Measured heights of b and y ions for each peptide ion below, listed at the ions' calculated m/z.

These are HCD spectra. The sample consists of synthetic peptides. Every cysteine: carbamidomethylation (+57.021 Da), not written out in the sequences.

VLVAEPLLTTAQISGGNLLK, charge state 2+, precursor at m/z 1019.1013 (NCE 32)
1. pk 147.113 7 [y1]
2. pk 213.160 96 [b2]
3. pk 312.228 49 [b3]
4. pk 383.265 18 [b4]
5. pk 487.324 5 [y4]
6. pk 512.308 12 [b5]
7. pk 544.345 6 [y5]
8. pk 601.367 24 [y6]
9. pk 688.399 36 [y7]
10. pk 763.451 8 [y15(2+)]
11. pk 801.483 26 [y8]
12. pk 929.541 22 [y9]
13. pk 1000.579 24 [y10]
14. pk 1101.626 36 [y11]
15. pk 1202.674 64 [y12]
16. pk 1315.758 31 [y13]
17. pk 1428.842 5 [y14]
18. pk 1525.895 100 [y15]
19. pk 1654.937 9 [y16]
20. pk 1725.974 9 [y17]

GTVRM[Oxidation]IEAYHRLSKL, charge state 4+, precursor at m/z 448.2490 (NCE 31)
1. pk 132.102 35 [y1]
2. pk 159.076 27 [b2]
3. pk 207.627 5 [b4(2+)]
4. pk 258.145 4 [b3]
5. pk 260.197 6 [y2]
6. pk 281.144 11 [b5(2+)]
7. pk 347.229 4 [y3]
8. pk 377.240 29 [y6(2+)]
9. pk 410.572 8 [y10(3+)]
10. pk 414.246 15 [b4]
11. pk 458.772 31 [y7(2+)]
12. pk 460.313 4 [y4]
13. pk 494.290 82 [y8(2+)]
14. pk 511.617 38 [y12(3+)]
15. pk 544.640 100 [y13(3+)]
16. pk 553.631 9 [b14(3+)]
17. pk 558.812 57 [y9(2+)]
18. pk 561.281 25 [b5]
19. pk 578.322 7 [y14(3+)]
20. pk 615.354 21 [y10(2+)]
21. pk 674.365 16 [b6]
22. pk 753.473 25 [y6]
23. pk 803.408 4 [b7]
24. pk 916.536 4 [y7]
25. pk 987.573 4 [y8]

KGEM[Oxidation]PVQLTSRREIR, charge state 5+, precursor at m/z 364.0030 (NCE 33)
1. pk 175.119 100 [y1]
2. pk 186.124 16 [b2]
3. pk 231.604 8 [b4(2+)]
4. pk 272.831 2 [y6(3+)]
5. pk 280.131 4 [b5(2+)]
6. pk 287.177 10 [y4(2+)]
7. pk 288.203 51 [y2]
8. pk 306.514 4 [y7(3+)]
9. pk 315.166 84 [b3]
10. pk 344.209 20 [y8(3+)]
11. pk 365.228 4 [y5(2+)]
12. pk 386.895 100 [y9(3+)]
13. pk 408.744 4 [y6(2+)]
14. pk 417.246 12 [y3]
15. pk 419.918 43 [y10(3+)]
16. pk 452.269 65 [y11(3+)]
17. pk 459.267 20 [y7(2+)]
18. pk 462.202 29 [b4]
19. pk 501.280 2 [y12(3+)]
20. pk 515.809 18 [y8(2+)]
21. pk 559.254 4 [b5]
22. pk 579.839 27 [y9(2+)]
23. pk 629.373 18 [y10(2+)]

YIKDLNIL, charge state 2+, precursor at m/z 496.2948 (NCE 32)
1. pk 132.102 55 [y1]
2. pk 245.186 16 [y2]
3. pk 277.155 13 [b2]
4. pk 374.205 6 [b6(2+)]
5. pk 520.277 22 [b4]
6. pk 633.361 28 [b5]
7. pk 715.435 30 [y6]
8. pk 747.404 100 [b6]
9. pk 828.519 6 [y7]
10. pk 860.488 16 [b7]

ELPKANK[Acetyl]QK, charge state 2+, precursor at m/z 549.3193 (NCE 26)
1. pk 147.113 2 [y1]
2. pk 243.134 6 [b2]
3. pk 379.730 1 [y6(2+)]
4. pk 428.256 100 [y7(2+)]
5. pk 484.798 6 [y8(2+)]
6. pk 559.320 2 [y4]
7. pk 630.357 8 [y5]
8. pk 758.452 2 [y6]
9. pk 855.505 17 [y7]

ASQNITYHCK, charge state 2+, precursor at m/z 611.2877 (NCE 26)
1. pk 147.113 8 [y1]
2. pk 159.076 6 [b2]
3. pk 287.135 6 [b3]
4. pk 307.143 34 [y2]
5. pk 401.178 20 [b4]
6. pk 444.202 28 [y3]
7. pk 514.262 18 [b5]
8. pk 532.253 37 [y8(2+)]
9. pk 575.769 58 [y9(2+)]
10. pk 607.266 28 [y4]
11. pk 708.313 100 [y5]
12. pk 821.397 34 [y6]
13. pk 915.432 15 [b8]
14. pk 935.440 60 [y7]
15. pk 1063.499 7 [y8]

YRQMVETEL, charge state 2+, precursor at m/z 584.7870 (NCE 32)
1. pk 132.102 44 [y1]
2. pk 261.145 8 [y2]
3. pk 320.172 7 [b2]
4. pk 362.192 8 [y3]
5. pk 448.230 10 [b3]
6. pk 579.271 35 [b4]
7. pk 678.339 65 [b5]
8. pk 807.382 100 [b6]
9. pk 908.429 50 [b7]
10. pk 1037.472 58 [b8]

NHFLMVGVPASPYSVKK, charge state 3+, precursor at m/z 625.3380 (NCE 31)
1. pk 147.113 7 [y1]
2. pk 252.109 16 [b2]
3. pk 275.208 4 [y2]
4. pk 361.216 4 [y6(2+)]
5. pk 371.689 3 [b6(2+)]
6. pk 399.178 17 [b3]
7. pk 400.200 8 [b7(2+)]
8. pk 404.732 6 [y7(2+)]
9. pk 449.734 2 [b8(2+)]
10. pk 461.308 5 [y4]
11. pk 488.777 94 [y9(2+)]
12. pk 512.262 24 [b4]
13. pk 624.372 3 [y5]
14. pk 625.821 7 [b12(2+)]
15. pk 643.302 32 [b5]
16. pk 721.424 32 [y6]
17. pk 742.370 18 [b6]
18. pk 799.392 85 [b7]
19. pk 800.403 35 [b15(2+)]
20. pk 808.456 33 [y7]
21. pk 879.493 23 [y8]
22. pk 880.482 11 [y16(2+)]
23. pk 898.460 30 [b8]
24. pk 976.546 100 [y9]
25. pk 1132.636 3 [y11]

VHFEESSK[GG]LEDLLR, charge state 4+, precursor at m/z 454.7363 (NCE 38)
1. pk 175.119 72 [y1]
2. pk 201.147 4 [y3(2+)]
3. pk 237.135 95 [b2]
4. pk 288.203 100 [y2]
5. pk 384.203 54 [b3]
6. pk 401.287 61 [y3]
7. pk 500.793 3 [y7(2+)]
8. pk 513.246 40 [b4]
9. pk 516.314 80 [y4]
10. pk 642.288 19 [b5]
11. pk 645.357 52 [y5]
12. pk 729.320 9 [b6]
13. pk 758.441 54 [y6]
14. pk 816.352 7 [b7]

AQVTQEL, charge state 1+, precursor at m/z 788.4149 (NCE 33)
1. pk 132.102 13 [y1]
2. pk 200.103 100 [b2]
3. pk 261.145 7 [y2]
4. pk 299.171 34 [b3]
5. pk 389.203 11 [y3]
6. pk 400.219 16 [b4]
7. pk 490.251 12 [y4]
8. pk 528.278 7 [b5]
9. pk 657.320 15 [b6]

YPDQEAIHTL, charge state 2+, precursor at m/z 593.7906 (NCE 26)
1. pk 132.102 7 [y1]
2. pk 233.150 26 [y2]
3. pk 261.123 16 [b2]
4. pk 370.208 29 [y3]
5. pk 376.150 14 [b3]
6. pk 463.733 11 [y8(2+)]
7. pk 477.719 38 [b8(2+)]
8. pk 512.259 100 [y9(2+)]
9. pk 528.243 35 [b9(2+)]
10. pk 554.330 9 [y5]
11. pk 704.289 11 [b6]
12. pk 811.431 10 [y7]
13. pk 817.373 23 [b7]
14. pk 926.458 41 [y8]
15. pk 954.432 29 [b8]
16. pk 1023.511 25 [y9]

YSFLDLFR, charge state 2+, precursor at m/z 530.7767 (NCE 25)
1. pk 175.119 4 [y1]
2. pk 251.103 54 [b2]
3. pk 322.187 9 [y2]
4. pk 398.171 14 [b3]
5. pk 405.729 22 [y6(2+)]
6. pk 435.271 16 [y3]
7. pk 449.245 3 [y7(2+)]
8. pk 511.255 4 [b4]
9. pk 550.298 72 [y4]
10. pk 626.282 3 [b5]
11. pk 663.382 62 [y5]
12. pk 810.451 100 [y6]
13. pk 897.483 51 [y7]

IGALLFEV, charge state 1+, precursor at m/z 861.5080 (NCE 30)
1. pk 171.113 7 [b2]
2. pk 242.150 82 [b3]
3. pk 247.129 7 [y2]
4. pk 355.234 100 [b4]
5. pk 394.197 8 [y3]
6. pk 468.318 15 [b5]
7. pk 507.281 2 [y4]
8. pk 615.386 7 [b6]
9. pk 744.429 3 [b7]

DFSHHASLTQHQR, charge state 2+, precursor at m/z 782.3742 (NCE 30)
1. pk 175.119 6 [y1]
2. pk 440.236 12 [y3]
3. pk 487.194 35 [b4]
4. pk 539.281 35 [y9(2+)]
5. pk 607.810 41 [y10(2+)]
6. pk 624.253 41 [b5]
7. pk 651.327 24 [y11(2+)]
8. pk 669.343 18 [y5]
9. pk 695.290 24 [b6]
10. pk 724.861 41 [y12(2+)]
11. pk 869.459 65 [y7]
12. pk 940.496 100 [y8]
13. pk 1077.555 82 [y9]